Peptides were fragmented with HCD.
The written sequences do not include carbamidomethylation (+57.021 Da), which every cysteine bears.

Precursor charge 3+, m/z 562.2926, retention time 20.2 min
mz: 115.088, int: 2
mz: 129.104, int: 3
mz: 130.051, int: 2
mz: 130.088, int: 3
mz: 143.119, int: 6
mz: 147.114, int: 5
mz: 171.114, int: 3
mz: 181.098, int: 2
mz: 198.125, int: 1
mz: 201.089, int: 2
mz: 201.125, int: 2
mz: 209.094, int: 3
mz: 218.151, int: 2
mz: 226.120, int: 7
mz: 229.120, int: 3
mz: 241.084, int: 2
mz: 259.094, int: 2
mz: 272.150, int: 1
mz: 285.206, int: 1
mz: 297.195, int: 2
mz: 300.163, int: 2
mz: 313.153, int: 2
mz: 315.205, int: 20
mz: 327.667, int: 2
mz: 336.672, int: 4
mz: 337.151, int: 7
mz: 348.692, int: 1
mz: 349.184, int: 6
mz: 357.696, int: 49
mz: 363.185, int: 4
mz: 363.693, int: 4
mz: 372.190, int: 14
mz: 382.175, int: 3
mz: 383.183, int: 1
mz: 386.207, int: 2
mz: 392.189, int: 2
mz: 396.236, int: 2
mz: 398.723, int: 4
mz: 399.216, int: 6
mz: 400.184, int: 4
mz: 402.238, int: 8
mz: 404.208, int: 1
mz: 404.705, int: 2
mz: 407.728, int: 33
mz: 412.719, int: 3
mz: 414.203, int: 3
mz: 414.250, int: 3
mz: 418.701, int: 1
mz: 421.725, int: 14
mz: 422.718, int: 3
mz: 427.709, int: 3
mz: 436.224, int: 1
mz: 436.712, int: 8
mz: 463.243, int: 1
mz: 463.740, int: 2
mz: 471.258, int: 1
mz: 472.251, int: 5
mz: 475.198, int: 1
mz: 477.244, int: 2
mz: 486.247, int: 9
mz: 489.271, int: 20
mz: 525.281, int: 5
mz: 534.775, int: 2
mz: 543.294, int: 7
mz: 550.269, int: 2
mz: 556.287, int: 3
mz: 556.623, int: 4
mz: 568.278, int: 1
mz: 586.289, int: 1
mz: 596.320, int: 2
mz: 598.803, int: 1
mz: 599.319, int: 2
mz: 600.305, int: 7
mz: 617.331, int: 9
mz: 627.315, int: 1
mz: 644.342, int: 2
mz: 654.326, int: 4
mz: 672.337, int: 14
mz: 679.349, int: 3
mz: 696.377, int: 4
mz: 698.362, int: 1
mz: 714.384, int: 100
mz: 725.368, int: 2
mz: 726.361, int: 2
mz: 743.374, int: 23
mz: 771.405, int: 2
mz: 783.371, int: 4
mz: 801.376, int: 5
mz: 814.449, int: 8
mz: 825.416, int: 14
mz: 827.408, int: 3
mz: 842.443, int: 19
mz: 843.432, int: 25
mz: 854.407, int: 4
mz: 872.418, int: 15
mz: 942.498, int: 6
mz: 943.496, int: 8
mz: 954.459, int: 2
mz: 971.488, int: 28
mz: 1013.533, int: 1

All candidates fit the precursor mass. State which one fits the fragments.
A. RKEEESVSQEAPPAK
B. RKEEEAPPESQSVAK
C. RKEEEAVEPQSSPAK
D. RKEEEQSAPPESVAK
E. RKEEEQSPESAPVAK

Answer: C
Matching the b and y ions to the spectrum gives 10 for A, 12 for B, 25 for C, 9 for D and 9 for E.

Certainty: secure
Ions assigned:
m/z 147.11: y1
m/z 218.15: y2
m/z 315.21: y3
m/z 402.24: y4
m/z 489.27: y5
m/z 617.33: y6
m/z 714.38: y7
m/z 357.70: y7(2+)
m/z 843.43: y8
m/z 942.50: y9
m/z 1013.53: y10
m/z 285.21: b2
m/z 414.25: b3
m/z 543.29: b4
m/z 272.15: b4(2+)
m/z 672.34: b5
m/z 336.67: b5(2+)
m/z 743.37: b6
m/z 372.19: b6(2+)
m/z 842.44: b7
m/z 421.73: b7(2+)
m/z 971.49: b8
m/z 486.25: b8(2+)
m/z 534.78: b9(2+)
m/z 598.80: b10(2+)
m/z 129.10: y1-18
m/z 130.09: y1-17
m/z 201.13: y2-17
m/z 297.20: y3-18
m/z 471.26: y5-18
m/z 599.32: y6-18
m/z 600.31: y6-17
m/z 300.16: y6-18(2+)
m/z 696.38: y7-18
m/z 348.69: y7-18(2+)
m/z 349.18: y7-17(2+)
m/z 463.24: y9-17(2+)
m/z 627.32: y12-18(2+)
m/z 396.24: b3-18
m/z 525.28: b4-18
m/z 654.33: b5-18
m/z 327.67: b5-18(2+)
m/z 725.37: b6-18
m/z 363.19: b6-18(2+)
m/z 825.42: b7-17
m/z 412.72: b7-18(2+)
m/z 954.46: b8-17
m/z 477.24: b8-18(2+)
m/z 644.34: a5
m/z 814.45: a7
m/z 943.50: a8
m/z 556.29: p-18(3+)
m/z 556.62: p-17(3+)
m/z 143.12: internal AV-28
m/z 171.11: internal AV
m/z 198.13: internal PQ-28
m/z 201.09: internal EA
m/z 226.12: internal PQ
m/z 229.12: internal VE
m/z 241.08: internal EE-18
m/z 259.09: internal EE
m/z 313.15: internal PQS
m/z 400.18: internal PQSS
m/z 568.28: internal PQSSPA